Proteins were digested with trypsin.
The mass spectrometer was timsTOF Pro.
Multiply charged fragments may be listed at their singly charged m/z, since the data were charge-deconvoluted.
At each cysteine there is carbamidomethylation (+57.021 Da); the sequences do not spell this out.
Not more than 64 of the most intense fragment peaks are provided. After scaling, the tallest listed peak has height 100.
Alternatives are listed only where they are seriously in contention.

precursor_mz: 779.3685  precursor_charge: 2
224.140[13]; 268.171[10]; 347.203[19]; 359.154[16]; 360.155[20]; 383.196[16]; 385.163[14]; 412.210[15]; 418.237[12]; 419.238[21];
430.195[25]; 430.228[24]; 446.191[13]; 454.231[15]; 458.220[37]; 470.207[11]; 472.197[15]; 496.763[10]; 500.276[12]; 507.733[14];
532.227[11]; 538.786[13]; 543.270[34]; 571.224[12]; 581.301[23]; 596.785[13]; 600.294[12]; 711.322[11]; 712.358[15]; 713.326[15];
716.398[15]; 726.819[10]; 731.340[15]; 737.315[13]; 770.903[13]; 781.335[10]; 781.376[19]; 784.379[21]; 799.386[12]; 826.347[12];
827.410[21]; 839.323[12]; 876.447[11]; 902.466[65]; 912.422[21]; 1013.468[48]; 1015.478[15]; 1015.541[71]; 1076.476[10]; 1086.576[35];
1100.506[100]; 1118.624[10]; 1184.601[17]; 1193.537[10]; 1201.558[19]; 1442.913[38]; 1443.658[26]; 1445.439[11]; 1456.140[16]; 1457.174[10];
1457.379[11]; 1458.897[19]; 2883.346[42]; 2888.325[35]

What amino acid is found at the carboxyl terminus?
R = arginine.

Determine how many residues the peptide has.
Number of residues: 15.

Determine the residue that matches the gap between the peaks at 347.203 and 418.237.
The separation is 71.034, consistent with alanine (A) at residue mass 71.037.

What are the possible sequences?
1) SGVDVSTEAMYAATR	99%

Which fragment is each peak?
y3 = 347.203; y4 = 418.237; y5 = 581.301; y6 = 712.358; y8 = 912.422; y9 = 1013.468; y10 = 1100.506; y11++ = 600.294; b4 = 359.154; b5 = 458.220; y7-H2O++ = 383.196; b12-H2O = 1193.537; a5 = 430.228

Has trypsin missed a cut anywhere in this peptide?
No.

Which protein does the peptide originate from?
Glutamyl-tRNA(Gln) amidotransferase subunit A, mitochondrial (Qrsl1, Q9CZN8), residues 347 to 361.

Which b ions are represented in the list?
b4 and b5.

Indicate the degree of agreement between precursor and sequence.
Taking 779.3643 as the calculated m/z, the error equals +5.4 ppm.